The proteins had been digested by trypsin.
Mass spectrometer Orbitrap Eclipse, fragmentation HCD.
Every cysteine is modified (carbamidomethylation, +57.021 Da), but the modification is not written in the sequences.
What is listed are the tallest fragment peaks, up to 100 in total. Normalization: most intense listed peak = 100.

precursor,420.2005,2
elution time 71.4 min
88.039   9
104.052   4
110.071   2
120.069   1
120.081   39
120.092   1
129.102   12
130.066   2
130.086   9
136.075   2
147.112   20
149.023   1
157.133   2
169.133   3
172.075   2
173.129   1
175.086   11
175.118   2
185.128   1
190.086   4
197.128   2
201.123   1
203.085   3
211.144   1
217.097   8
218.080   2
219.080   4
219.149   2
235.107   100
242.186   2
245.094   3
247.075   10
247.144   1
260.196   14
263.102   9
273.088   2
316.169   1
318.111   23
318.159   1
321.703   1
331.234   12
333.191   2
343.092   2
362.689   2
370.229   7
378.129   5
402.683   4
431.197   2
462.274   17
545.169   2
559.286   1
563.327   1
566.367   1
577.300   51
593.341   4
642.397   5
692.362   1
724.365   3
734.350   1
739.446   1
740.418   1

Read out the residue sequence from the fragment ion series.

Precursor record: m/z 420.2005 | charge 2+ | neutral mass 838.386 Da.

y ions in order from the C-terminus, measured from water plus a proton (19.018):
y1 147.112: +128.094 = K
y2 260.196: +113.084 = L/I
y3 331.234: +71.038 = A
y4 462.274: +131.040 = M
y5 577.300: +115.026 = D
y6 724.365: +147.065 = F
From the last y ion to the whole peptide (MH+): 115.03 = D

b series | from N-terminus | start H+ (1.007):
b2 263.102: +262.095 = a gap that may be D + F, or M + M (this step gives no order)
b3 378.129: +115.027 = D

The matched sequence, DFDMALK, has a theoretical mass of 838.389 Da. Caveat: nothing in these steps tells L from I.

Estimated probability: 99%
Assignments: a2 at 235.107, y5 at 577.300, immonium F at 120.081, internal DMA at 318.111, y1 at 147.112, y4 at 462.274, y2 at 260.196, y1-H2O at 129.102, y3 at 331.234, internal DM at 247.075, y1-NH3 at 130.086, a1 at 88.039, b2 at 263.102, b3 at 378.129, immonium M at 104.052, internal DM-CO at 219.080, b2-H2O at 245.094, y6 at 724.365, internal MA at 203.085, y6(2+) at 362.689, y2-H2O at 242.186, internal AL-CO at 157.133, internal DMAL at 431.197, internal AL at 185.128, y5-H2O at 559.286, internal MAL at 316.169